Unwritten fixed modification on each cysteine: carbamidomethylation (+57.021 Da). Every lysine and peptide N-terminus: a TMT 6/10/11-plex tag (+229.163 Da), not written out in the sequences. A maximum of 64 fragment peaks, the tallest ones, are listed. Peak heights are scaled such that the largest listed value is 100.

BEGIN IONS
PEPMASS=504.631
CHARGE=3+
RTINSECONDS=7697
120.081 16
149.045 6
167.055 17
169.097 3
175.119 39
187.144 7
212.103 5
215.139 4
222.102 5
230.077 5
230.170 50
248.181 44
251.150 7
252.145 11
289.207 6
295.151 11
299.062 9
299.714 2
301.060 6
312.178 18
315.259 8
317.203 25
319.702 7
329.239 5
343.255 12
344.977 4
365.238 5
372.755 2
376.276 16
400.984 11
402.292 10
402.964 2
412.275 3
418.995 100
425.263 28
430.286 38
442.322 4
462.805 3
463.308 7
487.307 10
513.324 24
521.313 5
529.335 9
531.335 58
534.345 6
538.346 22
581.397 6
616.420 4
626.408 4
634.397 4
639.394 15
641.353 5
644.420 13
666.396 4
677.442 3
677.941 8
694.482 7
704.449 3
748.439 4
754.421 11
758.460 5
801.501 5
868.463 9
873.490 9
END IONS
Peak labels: y1+ 175.119 | y2+ 312.178 | y3+ 425.263 | y4+ 538.346 | y5+ 639.394 | y6+ 754.421 | y7+ 868.463 | b1+ 317.203 | b2+ 430.286 | b3+ 531.335 | b4+ 644.420 | b5+ 758.460 | b6+ 873.490 | y2-NH3+ 295.151 | b2-H2O+ 412.275 | b3-H2O+ 513.324 | b4-H2O+ 626.408 | a1+ 289.207 | a2+ 402.292 | a4+ 616.420 | internal LT-CO 187.144 | internal LT 215.139 | internal ND 230.077 | internal LH 251.150 | tag ion 230.170
Best match: SLTLNDTLLHR
Conf.: high
Alternative assignments: nothing close
PTMs: only the fixed ones
Molecular formula: C63[13C]4H115N18[15N]O20
Share of listed intensity explained: 52%
Bonds covered: 10 of 10
Organism: Homo sapiens
Cleavage: one end was not made by the enzyme

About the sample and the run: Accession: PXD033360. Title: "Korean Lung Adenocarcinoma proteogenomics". organism=Homo sapiens. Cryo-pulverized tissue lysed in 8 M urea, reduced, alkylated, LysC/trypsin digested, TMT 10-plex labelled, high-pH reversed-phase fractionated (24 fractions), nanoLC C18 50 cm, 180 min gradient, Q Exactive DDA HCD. Experimental condition: material: lung tissue; clinical group: never-smoker lung adenocarcinoma without EGFR or ALK alteration; extract: tryptic peptides, high-pH reversed-phase fraction, global proteome; fraction: 6. The digest was prepared with trypsin. Instrument: Q Exactive; fragmentation: HCD.